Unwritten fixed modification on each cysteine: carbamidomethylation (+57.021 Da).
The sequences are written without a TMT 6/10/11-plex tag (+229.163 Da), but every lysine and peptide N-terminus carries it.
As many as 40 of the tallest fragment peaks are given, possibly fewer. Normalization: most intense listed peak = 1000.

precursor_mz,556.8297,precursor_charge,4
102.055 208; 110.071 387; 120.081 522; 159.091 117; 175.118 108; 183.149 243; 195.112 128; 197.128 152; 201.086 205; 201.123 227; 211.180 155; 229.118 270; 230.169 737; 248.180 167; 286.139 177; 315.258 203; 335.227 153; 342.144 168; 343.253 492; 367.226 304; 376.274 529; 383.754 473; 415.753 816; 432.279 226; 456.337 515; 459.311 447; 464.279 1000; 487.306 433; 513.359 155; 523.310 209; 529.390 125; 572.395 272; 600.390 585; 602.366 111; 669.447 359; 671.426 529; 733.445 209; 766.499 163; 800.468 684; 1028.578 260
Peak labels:
376.27,y1 +K
523.31,y2 +M[Oxidation]
733.45,y4 +PI
367.23,y4²⁺
415.75,y5²⁺ +P
464.28,y6²⁺ +P
343.25,b1 +L
487.31,b3 +GS
600.39,b4 +I
671.43,b5 +A
800.47,b6 +E
1028.58,b8 +ID
669.45,y4-CH4SO
335.23,y4-CH4SO²⁺
766.50,y5-CH4SO
383.75,y5-CH4SO²⁺
432.28,y6-CH4SO²⁺
315.26,a1
459.31,a3
572.40,a4
195.11,PP internal
197.13,VP internal
201.09,AE internal
201.12,SI internal
229.12,ID internal
286.14,DLG internal
102.06,imm(E)
230.17,cleaved tag
Rank 1: LGSIAEIDLGVPPPIM[Oxidation]K (near certain)
Modified residues: oxidation on M16
Molecular formula: C96[13C]8H176N20[15N]2O28S
Calculated mass: 2223.2954 Da
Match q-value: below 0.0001
Organism: Mus musculus
Residues the ladder does not order: G2-S3, I7-D8, L9-V11, P14-I15

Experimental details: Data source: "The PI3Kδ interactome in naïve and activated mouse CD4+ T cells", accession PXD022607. Sample source (organism): Mus musculus. Conditions of this sample: material: CD4+ T cell blasts; extract: streptavidin affinity purification; mixed: p110δ-AviTag vs control pull-down, unstimulated vs TCR-stimulated. Enzyme: trypsin. Which instrument and fragmentation? Q Exactive Plus and HCD.